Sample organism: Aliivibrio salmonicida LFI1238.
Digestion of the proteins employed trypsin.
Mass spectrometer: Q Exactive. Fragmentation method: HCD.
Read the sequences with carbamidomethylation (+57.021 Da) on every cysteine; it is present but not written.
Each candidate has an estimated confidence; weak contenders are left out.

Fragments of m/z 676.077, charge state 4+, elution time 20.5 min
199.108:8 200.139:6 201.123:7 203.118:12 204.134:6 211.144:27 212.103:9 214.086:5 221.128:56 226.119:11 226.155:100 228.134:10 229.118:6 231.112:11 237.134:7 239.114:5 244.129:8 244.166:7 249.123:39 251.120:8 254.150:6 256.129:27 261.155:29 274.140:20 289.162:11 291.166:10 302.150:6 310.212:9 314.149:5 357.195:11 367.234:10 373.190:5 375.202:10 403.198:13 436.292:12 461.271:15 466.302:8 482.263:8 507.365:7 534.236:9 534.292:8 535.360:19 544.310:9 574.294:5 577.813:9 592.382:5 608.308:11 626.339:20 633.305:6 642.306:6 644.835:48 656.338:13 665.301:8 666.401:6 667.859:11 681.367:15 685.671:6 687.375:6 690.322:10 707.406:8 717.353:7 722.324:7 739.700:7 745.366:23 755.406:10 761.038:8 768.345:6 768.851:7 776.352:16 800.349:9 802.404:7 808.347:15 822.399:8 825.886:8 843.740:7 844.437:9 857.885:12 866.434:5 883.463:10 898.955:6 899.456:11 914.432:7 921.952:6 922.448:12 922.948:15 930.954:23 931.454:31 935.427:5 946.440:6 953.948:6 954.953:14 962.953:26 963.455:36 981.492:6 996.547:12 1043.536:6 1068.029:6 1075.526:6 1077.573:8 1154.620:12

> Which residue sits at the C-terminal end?
K, that is, lysine.

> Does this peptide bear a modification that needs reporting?
Yes; oxidation on M17 and oxidation on M21.

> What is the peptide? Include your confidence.
#1 TATFMPKPLVGDNGSGM[+15.9949]HVHM[+15.9949]SLNK 99%

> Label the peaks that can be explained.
{"244.129": "y2-NH3", "256.129": "b3-H2O", "261.155": "y2", "274.140": "b3", "310.212": "internal PLV", "357.195": "internal MPK", "367.234": "internal PLVG", "373.190": "y6^2+", "403.198": "b4-H2O", "436.292": "internal PKPL", "461.271": "y4", "482.263": "internal PLVGD", "534.236": "b5-H2O", "535.360": "internal PKPLV", "544.310": "y5-CH4SO", "592.382": "internal PKPLVG", "608.308": "y5", "633.305": "y12-CH4SO^2+", "642.306": "y18^3+", "665.301": "y12^2+", "681.367": "y6-CH4SO", "690.322": "y13-CH4SO^2+", "717.353": "y20^3+", "722.324": "y13^2+", "745.366": "y6", "761.038": "y21^3+", "776.352": "y15-CH4SO^2+", "808.347": "y15^2+", "825.886": "y16-CH4SO^2+", "843.740": "y23^3+", "844.437": "y7", "857.885": "y16^2+", "914.432": "y17^2+", "930.954": "y18-CH4SO^2+", "931.454": "y18-CH4SO^2+ isotope", "953.948": "y18-H2O^2+", "962.953": "y18^2+", "963.455": "y18^2+ isotope", "981.492": "y8", "1075.526": "y20^2+"}
Likely also present: TPSALQVHLDSGK (2+), giving b2 199.108, y2 204.134, y3 291.166, y6 656.338, y7 755.406, y8 883.463, y9 996.547, y11 1154.620